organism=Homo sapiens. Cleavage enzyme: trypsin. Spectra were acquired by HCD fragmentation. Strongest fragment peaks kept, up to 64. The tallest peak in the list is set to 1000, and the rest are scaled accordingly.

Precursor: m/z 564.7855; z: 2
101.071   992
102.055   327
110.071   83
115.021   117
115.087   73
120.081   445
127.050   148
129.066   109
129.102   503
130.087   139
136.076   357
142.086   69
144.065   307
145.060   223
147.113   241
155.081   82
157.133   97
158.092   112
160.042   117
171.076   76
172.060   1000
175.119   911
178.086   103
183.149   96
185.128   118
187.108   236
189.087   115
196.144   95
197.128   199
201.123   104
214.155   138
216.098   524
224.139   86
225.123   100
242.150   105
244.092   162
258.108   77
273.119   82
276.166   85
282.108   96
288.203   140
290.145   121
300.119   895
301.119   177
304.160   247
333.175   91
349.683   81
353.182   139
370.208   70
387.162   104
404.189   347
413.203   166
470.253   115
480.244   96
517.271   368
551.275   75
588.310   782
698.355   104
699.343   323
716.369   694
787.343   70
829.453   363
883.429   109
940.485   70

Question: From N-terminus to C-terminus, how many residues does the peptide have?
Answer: The peptide has 9 residues.

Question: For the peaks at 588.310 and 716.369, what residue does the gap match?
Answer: A residue mass of 128.059, that of glutamine (Q), matches the observed gap of 128.059.

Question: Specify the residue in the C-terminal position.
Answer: Arginine [R].

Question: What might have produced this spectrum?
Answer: (ac)-EQLQALNDR, probability 99%

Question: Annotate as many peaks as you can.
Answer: 172.060 b1; 101.071 Imm-Q; 175.119 y1; 300.119 b2; 588.310 y5; 716.369 y6; 517.271 y4; 829.453 y7; 404.189 y3; 102.055 Imm-E; 699.343 y6-NH3; 144.065 a1; 413.203 b3; 214.155 int(QL-CO); 290.145 y2; 185.128 int(AL); 470.253 y8-H2O++; 158.092 y1-NH3; 242.150 int(QL); 387.162 y3-NH3; 698.355 y6-H2O; 157.133 int(AL-CO); 282.108 b2-H2O; 273.119 y2-NH3; 349.683 y6-H2O++; 370.208 int(QLQ); 940.485 y8-NH3